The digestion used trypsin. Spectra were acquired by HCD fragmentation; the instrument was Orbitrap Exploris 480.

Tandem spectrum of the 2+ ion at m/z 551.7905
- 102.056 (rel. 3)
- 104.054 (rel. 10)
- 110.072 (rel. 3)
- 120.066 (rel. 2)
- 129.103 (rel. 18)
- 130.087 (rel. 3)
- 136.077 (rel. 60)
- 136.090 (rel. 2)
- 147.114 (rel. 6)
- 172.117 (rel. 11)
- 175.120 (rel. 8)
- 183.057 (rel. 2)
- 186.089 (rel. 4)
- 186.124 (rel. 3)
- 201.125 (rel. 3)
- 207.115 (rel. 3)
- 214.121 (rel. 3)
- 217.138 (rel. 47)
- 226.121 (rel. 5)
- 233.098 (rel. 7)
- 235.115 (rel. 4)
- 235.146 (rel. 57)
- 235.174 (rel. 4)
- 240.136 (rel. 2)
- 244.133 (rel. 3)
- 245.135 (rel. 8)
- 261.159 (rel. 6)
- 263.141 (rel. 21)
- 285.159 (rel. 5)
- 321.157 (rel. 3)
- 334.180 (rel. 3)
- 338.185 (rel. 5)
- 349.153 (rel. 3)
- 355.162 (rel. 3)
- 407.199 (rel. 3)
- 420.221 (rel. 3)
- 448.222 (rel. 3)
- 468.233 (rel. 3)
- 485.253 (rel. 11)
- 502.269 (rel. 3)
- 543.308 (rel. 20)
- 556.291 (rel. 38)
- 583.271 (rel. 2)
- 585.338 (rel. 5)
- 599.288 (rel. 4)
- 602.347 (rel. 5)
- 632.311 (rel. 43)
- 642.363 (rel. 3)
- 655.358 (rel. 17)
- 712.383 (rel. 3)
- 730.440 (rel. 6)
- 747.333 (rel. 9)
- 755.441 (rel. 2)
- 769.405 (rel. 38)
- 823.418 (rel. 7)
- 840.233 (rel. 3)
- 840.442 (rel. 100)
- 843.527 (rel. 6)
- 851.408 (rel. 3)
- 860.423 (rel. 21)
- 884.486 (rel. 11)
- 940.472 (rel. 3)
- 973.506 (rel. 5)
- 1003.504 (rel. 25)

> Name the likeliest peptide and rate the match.
VYANVAFYR
Reliability: 99%

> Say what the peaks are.
136.077 -> Y immonium, 175.120 -> y1, 186.089 -> AN internal, 186.124 -> NV-CO internal, 214.121 -> NV internal, 235.146 -> a2, 263.141 -> b2, 285.159 -> ANV internal, 321.157 -> y2-NH3, 334.180 -> b3, 338.185 -> y2, 349.153 -> YAN internal, 448.222 -> b4, 485.253 -> y3, 556.291 -> y4, 655.358 -> y5, 769.405 -> y6, 823.418 -> y7-NH3, 840.442 -> y7, 1003.504 -> y8

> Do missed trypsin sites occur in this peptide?
Zero.

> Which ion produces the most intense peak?
The signal at m/z 840.442 is annotated y7: the last 7 residues (ANVAFYR), charge 1+.

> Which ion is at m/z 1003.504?
m/z: 1003.504 | Ion: y8 | Description: the last 8 residues (YANVAFYR), charge 1+

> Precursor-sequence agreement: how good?
Calculated m/z: 551.7876; error: +5.2 ppm.